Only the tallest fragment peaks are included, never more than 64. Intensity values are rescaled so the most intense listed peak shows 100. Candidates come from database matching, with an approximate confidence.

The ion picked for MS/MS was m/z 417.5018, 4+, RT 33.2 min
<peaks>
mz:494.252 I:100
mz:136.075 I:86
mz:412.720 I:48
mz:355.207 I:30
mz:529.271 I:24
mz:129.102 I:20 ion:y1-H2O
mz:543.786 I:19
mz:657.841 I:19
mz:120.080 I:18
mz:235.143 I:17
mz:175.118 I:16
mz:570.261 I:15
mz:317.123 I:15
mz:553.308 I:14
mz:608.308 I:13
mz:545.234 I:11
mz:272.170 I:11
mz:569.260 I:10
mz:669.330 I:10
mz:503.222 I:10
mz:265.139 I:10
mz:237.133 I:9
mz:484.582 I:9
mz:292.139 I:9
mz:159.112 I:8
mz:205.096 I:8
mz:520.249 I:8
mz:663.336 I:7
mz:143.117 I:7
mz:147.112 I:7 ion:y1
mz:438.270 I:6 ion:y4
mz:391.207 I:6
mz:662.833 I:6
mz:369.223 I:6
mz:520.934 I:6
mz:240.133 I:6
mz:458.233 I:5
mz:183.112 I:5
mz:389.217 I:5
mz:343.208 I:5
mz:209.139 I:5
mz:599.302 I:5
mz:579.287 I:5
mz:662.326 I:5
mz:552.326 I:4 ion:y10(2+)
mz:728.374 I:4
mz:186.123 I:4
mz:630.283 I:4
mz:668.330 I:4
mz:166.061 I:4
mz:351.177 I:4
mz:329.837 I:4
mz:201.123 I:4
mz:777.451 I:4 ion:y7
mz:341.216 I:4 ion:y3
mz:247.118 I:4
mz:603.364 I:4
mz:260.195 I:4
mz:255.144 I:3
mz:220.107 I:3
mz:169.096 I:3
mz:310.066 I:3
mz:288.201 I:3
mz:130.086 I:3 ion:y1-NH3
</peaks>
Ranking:
#1 KVPAAPPTKPEIPPPK - good
Molecular formula: C79H131N19O20; Precursor mass error: -2.2 ppm; Bonds covered: 5 of 15; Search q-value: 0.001; Protein: Titin (Ttn, A2ASS6); Precursor neutral mass: 1665.978 Da; Residues the ladder does not order: K1-P6, P7-K9, P10-I12
Probable co-eluting peptide: NVHVEVYDRPSPPR [z=4] - 175.12 = y1, 272.17 = y2, 351.18 = b3, 369.22 = y3, 553.31 = y5, 579.29 = b5

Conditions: Source organism: Mus musculus. The sample: strain: C57BL/6J; material: quadriceps muscle; extract: multiplexed kinase inhibitor bead enrichment. The digesting enzyme was trypsin. Instrument: Q Exactive HF, HCD.